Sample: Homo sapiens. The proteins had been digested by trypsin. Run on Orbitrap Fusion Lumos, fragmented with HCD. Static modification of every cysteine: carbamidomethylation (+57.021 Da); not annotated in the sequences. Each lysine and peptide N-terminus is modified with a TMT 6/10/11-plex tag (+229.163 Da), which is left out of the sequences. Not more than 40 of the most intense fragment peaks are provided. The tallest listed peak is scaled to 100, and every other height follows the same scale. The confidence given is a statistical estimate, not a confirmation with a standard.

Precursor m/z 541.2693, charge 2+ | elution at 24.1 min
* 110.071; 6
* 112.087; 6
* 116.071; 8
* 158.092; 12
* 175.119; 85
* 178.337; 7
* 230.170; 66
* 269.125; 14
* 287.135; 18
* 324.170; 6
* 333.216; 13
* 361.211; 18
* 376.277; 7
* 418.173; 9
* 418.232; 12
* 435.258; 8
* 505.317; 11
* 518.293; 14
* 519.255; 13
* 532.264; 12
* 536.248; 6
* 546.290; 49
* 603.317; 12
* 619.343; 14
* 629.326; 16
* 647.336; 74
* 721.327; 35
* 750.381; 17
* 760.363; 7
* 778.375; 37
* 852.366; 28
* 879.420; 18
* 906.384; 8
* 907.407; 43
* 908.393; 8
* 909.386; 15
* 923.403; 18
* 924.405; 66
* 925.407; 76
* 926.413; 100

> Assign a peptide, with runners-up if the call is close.
  MGQTMER: confident, 99%

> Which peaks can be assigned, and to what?
112.087 = Imm-R-17, 158.092 = y1-17, 175.119 = y1, 230.170 = cleaved tag, 287.135 = y2-17, 333.216 = a1, 361.211 = b1, 418.173 = y3-17, 418.232 = b2, 518.293 = a3, 532.264 = precursor-18(2+), 536.248 = y4, 546.290 = b3, 619.343 = a4, 629.326 = b4-18, 647.336 = b4, 721.327 = y6, 750.381 = a5, 760.363 = b5-18, 778.375 = b5, 879.420 = a6, 907.407 = b6

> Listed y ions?
y1, y4 and y6.

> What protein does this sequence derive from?
Heterogeneous nuclear ribonucleoprotein M (HNRNPM, P52272), residues 472 to 478.